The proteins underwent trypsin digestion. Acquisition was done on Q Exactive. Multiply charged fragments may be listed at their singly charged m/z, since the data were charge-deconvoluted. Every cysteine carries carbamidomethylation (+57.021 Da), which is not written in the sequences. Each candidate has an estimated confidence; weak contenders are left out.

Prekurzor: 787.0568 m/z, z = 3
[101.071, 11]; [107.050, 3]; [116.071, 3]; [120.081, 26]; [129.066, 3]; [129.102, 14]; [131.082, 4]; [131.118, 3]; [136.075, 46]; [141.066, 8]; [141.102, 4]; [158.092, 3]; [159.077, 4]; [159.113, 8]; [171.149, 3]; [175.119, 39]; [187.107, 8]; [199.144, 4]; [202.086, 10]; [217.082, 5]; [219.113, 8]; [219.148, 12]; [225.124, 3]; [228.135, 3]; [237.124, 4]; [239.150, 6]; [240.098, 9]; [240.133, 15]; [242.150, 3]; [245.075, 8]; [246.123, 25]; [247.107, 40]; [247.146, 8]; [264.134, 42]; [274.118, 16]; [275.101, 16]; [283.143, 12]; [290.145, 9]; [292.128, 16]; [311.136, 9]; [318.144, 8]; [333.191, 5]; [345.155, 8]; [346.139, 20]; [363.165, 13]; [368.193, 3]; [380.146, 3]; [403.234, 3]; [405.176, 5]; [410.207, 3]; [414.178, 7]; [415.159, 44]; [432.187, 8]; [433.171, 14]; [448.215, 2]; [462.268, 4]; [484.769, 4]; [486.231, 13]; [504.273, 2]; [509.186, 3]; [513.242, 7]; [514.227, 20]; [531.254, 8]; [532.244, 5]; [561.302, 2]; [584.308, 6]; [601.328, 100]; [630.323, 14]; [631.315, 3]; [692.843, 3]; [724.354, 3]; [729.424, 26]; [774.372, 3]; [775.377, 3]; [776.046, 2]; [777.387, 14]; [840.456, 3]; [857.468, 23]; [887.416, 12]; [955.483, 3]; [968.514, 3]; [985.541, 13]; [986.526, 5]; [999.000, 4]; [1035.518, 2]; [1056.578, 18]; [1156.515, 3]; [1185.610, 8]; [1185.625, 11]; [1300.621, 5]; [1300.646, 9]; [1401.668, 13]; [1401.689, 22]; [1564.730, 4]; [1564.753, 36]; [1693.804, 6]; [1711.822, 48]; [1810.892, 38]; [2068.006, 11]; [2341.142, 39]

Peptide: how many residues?
Peptide length = 20 residues.

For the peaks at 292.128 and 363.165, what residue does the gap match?
They sit 71.037 apart, and that matches alanine (A) (residue mass 71.037).

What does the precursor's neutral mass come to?
2358.149 Da, where the mass equals 3 times (m/z − 1.00728).

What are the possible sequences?
QYASVVFYTDEAQQKPTIDR [confident, 99%]

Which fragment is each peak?
y1 175.119; y2 290.145; y3 403.234; y4 504.273; y5 601.328; y6 729.424; y8 985.541; y9 1056.578; y10 1185.625; y11 1300.646; y12 1401.689; y13 1564.753; y14 1711.822; y15 1810.892; y16(2+) 955.483; y17(2+) 999.000; y18 2068.006; b2 292.128; b3 363.165; b18(2+) 1035.518; y1-NH3 158.092; y5-NH3 584.308; y7-NH3 840.456; y8-NH3 968.514; y12-NH3(2+) 692.843; y13-NH3(2+) 774.372; y14-H2O 1693.804; b2-H2O 274.118; b2-NH3 275.101; b3-H2O 345.155; b3-NH3 346.139; b4-H2O 432.187; b4-NH3 433.171; b5-H2O 531.254; b5-NH3 532.244; b6-H2O 630.323; b7-H2O 777.387; b10-H2O 1156.515; a1 101.071; a2 264.134; int AS-CO 131.082; int AS-H2O 141.066; int AS 159.077; int SV-CO 159.113; int VV-CO 171.149; int SV 187.107; int VV 199.144; int TD 217.082; int DE 245.075; int FY-CO 283.143; int FY 311.136; int YTD 380.146; int VFY 410.207; int YTDE 509.186; imm(F) 120.081; imm(Y) 136.075

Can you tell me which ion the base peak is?
Peak at m/z 601.328, assigned y5: the last 5 residues (PTIDR), charge 1+.

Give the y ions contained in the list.
y1, y2, y3, y4, y5, y6, y8, y9, y10, y11, y12, y13, y14, y15, y16, y17 and y18.

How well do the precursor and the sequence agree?
Computed m/z 787.0570, giving -0.3 ppm error.

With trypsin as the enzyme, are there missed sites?
Zero.